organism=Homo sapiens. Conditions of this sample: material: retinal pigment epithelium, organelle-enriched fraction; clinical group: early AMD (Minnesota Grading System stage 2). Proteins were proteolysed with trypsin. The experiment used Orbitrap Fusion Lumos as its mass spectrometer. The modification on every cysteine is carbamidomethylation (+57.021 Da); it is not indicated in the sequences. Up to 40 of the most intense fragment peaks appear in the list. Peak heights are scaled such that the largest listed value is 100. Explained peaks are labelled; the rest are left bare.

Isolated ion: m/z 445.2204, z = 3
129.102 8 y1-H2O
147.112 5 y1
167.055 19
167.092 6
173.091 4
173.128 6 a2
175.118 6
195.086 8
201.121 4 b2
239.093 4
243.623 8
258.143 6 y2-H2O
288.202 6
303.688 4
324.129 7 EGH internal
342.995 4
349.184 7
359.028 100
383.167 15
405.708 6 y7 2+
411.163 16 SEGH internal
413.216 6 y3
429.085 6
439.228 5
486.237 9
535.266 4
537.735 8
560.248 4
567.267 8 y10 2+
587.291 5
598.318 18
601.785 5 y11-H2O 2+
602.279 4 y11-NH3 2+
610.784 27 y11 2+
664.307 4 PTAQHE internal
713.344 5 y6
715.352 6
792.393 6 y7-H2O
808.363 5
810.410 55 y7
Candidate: LSEGHPTAQHEK - very strong, 99%
PTMs: none; Molecular formula: C56H88N18O20; Theoretical neutral mass: 1332.6422 Da; Bond coverage: 6 of 11; Protein's organism: Homo sapiens; Precursor neutral mass: 1332.639 Da; Specificity: one end was not made by the enzyme